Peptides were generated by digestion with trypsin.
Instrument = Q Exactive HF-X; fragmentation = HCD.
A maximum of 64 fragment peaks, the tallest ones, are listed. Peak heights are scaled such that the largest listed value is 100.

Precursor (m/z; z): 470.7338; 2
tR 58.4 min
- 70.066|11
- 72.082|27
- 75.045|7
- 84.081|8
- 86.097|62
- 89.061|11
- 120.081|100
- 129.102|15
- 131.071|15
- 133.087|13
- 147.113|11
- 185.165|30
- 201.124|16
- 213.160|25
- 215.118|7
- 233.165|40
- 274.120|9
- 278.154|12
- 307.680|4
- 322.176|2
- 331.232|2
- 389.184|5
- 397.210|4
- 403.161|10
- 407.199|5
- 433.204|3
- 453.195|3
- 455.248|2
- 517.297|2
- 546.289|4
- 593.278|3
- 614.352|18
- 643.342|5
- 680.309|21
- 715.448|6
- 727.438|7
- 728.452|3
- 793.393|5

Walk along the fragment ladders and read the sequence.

The precursor at m/z 470.7338, charge 2+, has a neutral mass of 939.453 Da.

y-ion ladder, read starting at the C-terminus, from H2O plus a proton (19.018):
y1 147.113: +128.095 = K
y2 278.154: +131.041 = M
y3 407.199: +129.045 = E
y4 593.278: +186.079 = W
y5 680.309: +87.031 = S
y6 793.393: +113.084 = L/I
From: last y ion; to: whole peptide (MH+); difference: 147.07 = F

The peptide comes out as FLSWEMK, calculated mass 939.452 Da. The steps do not tell L from I, so the letters chosen there are not shown by the ladders.

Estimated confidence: 0.99
Identified fragments: 84.081 = imm. K-NH3, 86.097 = imm. L/I, 120.081 = imm. F, 129.102 = y1-H2O, 147.113 = y1, 201.124 = int. LS, 233.165 = a2, 274.120 = int. SW, 278.154 = y2, 389.184 = y3-H2O, 403.161 = int. SWE, 407.199 = y3, 593.278 = y4, 680.309 = y5, 793.393 = y6